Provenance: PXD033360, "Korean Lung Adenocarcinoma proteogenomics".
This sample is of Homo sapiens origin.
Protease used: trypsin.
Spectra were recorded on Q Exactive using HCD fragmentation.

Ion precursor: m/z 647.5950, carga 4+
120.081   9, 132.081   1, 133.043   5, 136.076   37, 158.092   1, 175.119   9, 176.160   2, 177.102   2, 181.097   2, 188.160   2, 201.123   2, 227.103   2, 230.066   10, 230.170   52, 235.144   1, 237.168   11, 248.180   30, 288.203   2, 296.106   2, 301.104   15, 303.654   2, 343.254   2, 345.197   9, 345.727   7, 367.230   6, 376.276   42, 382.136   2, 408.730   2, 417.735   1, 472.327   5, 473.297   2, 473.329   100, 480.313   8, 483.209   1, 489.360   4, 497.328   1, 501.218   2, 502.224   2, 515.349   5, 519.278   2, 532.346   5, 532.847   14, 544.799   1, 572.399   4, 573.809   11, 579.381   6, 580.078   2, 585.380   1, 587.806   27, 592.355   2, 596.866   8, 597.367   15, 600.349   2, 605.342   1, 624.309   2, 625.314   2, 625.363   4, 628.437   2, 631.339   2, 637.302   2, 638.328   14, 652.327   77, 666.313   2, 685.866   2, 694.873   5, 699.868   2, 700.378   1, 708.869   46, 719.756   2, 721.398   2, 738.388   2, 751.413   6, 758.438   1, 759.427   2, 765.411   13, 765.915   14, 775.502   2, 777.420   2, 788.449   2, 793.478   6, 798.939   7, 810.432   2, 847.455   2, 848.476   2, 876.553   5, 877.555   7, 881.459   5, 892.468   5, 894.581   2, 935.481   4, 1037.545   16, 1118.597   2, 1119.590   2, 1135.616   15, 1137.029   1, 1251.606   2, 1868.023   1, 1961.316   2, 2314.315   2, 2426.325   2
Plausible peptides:
* (tmt)-HLVVDEDHELIYC(cam)YVPK(tmt) (99%)
Calculated mass: 2586.3558 Da
Error: -1.9 ppm
Cleavages seen: 12 of 16
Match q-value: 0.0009
Protein: Carbohydrate sulfotransferase 11 (CHST11, Q9NPF2)
Measured neutral mass: 2586.351 Da
Assigned peaks:
ion	m/z
y2	473.33
b9 2+	652.33
cleaved tag	230.17
b10 2+	708.87
y1	376.28
imm(Y)	136.08
b8 2+	587.81
b7	1037.55
b11 2+ 13C	765.92
b11 2+	765.41
y2 2+	237.17
b2	480.31
b3	579.38
b5	793.48
b1	367.23
imm(C(cam))	133.04
y3	572.40
b10-H2O 2+	699.87
int(EDH)	382.14
b7 2+	519.28